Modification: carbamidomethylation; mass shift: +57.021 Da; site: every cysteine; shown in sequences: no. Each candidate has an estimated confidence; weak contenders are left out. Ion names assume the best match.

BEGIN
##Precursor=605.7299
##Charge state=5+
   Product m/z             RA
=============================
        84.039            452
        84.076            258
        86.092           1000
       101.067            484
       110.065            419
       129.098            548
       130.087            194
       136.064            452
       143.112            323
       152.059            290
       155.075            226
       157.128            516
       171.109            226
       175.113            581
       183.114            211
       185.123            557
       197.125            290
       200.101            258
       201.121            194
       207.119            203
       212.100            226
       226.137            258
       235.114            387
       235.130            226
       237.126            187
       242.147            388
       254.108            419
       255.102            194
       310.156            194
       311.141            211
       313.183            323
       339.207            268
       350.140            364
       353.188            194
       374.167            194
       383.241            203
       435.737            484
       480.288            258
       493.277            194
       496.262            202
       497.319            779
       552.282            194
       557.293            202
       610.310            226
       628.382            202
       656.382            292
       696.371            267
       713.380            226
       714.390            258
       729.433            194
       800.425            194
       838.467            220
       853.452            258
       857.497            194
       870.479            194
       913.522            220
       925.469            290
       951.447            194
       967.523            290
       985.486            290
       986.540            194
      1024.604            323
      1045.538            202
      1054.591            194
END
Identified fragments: 497.319 is y4, 870.479 is y7, 435.737 is y7++, 985.486 is y8, 610.310 is y10++, 838.467 is y22+++, 313.183 is b3, 383.241 is y3-NH3, 480.288 is y4-NH3, 853.452 is y7-NH3
Assignment: ALQAAGLEVTAIRDVTPVPHN[Deamidated]GCRPPKR 0.55

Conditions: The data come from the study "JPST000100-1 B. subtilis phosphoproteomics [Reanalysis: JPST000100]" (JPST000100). Sample species: Bacillus subtilis. Sample conditions: extract: phosphopeptide enrichment. Digest: trypsin. The peptides were measured on TripleTOF 5600.